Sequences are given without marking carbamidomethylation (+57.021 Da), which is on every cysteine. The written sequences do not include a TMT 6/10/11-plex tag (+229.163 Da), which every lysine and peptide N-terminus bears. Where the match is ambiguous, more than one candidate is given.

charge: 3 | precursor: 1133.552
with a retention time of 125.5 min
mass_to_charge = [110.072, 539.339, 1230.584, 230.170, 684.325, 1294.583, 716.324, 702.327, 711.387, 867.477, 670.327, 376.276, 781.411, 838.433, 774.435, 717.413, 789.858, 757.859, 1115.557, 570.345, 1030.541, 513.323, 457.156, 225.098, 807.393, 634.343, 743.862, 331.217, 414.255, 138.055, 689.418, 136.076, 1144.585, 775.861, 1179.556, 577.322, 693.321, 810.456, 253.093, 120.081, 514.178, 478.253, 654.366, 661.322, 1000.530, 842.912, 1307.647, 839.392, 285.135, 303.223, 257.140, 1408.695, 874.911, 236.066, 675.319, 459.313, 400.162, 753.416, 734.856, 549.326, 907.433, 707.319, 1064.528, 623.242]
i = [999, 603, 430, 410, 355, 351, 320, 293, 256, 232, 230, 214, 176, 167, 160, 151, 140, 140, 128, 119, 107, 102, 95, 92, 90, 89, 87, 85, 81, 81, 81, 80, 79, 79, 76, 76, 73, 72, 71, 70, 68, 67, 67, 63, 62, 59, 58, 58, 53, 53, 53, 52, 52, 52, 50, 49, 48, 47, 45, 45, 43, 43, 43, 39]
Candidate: TM[+15.9949]VGFGPEDDHFVAELTYNYGVGDYK (confidence 99%)
Mods: oxidation on M2
Formula: C149[13C]8H226N32[15N]2O48S
Matched intensity: 78%
Bonds covered: 23 of 25
Protein: Glyoxalase domain-containing protein 4 (GLOD4, Q9HC38)
Position in protein: 71-96
Organism: Homo sapiens
Order taken from the database: P7-E8, E15-L16
Peak identities:
ion	m/z
H immonium	110.072
F immonium	120.081
Y immonium	136.076
int(DH-CO)	225.098
cleaved tag	230.170
int(DH)	253.093
int(HF-CO)	257.140
int(HF)	285.135
a1	303.223
b1	331.217
y1	376.276
int(DHF)	400.162
b2-CH4SO	414.255
int(PEDD)	457.156
b2	478.253
b3-CH4SO	513.323
y2	539.339
a3	549.326
b4-CH4SO	570.345
b3	577.322
b4	634.343
y3	654.366
b11-H2O 2+	707.319
y4	711.387
b11 2+	716.324
b5-CH4SO	717.413
a5	753.416
b6-CH4SO	774.435
b5	781.411
b12 2+	789.858
y5	810.456
b6	838.433
b13 2+	839.392
y6	867.477
b14 2+	874.911
b8-CH4SO	1000.530
y7	1030.541
b8	1064.528
b9-CH4SO	1115.557
y8	1144.585
b9	1179.556
b10-CH4SO	1230.584
b10	1294.583
y9	1307.647
y10	1408.695

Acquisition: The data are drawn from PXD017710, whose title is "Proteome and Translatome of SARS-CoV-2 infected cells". Species of origin: Homo sapiens. The sample: run type: fraction series; material: cells; fraction: 4. Protease for the digest: trypsin. The measurements used Q Exactive HF as the mass spectrometer and HCD for fragmentation.